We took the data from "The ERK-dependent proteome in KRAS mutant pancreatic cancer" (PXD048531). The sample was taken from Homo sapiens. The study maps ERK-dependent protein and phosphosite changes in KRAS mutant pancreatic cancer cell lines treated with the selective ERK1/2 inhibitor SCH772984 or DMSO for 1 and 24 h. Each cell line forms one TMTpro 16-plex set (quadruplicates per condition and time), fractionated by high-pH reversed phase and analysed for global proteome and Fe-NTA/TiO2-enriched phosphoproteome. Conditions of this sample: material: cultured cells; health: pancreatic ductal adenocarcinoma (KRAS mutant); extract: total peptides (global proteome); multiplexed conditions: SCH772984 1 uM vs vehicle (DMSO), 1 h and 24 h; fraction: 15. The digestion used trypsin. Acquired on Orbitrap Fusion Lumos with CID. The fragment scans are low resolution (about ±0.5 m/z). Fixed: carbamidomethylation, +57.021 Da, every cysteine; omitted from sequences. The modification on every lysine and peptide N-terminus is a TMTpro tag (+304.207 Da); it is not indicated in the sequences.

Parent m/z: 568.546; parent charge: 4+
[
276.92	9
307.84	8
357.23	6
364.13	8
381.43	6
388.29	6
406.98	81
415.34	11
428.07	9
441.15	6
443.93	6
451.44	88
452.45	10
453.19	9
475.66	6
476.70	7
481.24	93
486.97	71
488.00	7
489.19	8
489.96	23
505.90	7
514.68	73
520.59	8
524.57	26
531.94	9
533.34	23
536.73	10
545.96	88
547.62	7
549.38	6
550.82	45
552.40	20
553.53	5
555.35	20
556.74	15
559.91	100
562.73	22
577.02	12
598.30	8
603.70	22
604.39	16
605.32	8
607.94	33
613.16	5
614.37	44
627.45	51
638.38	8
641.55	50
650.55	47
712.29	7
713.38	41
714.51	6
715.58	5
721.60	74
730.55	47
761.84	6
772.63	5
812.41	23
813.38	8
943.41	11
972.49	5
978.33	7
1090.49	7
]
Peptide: GFGFVCFSSPEEATK (very high)
PTMs: only the fixed ones
Theoretical neutral mass: 2270.1539 Da
Intensity explained: 32%
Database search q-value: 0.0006
Neutral mass: 2270.155 Da
Residues whose order the peaks leave open: G1-F4, P10-A13
Peaks accounted for: 276.92: y2^2; 451.44: y1; 452.45: y1+i; 481.24: a2; 489.96: y6^2; 533.34: y7^2; 552.40: y2; 553.53: y2+i; 577.02: y8^2; 603.70: b8^2; 638.38: b9-H2O^2; 650.55: y9^2; 713.38: b4; 714.51: b4+i; 730.55: y10^2; 812.41: b5; 813.38: b5+i; 972.49: b6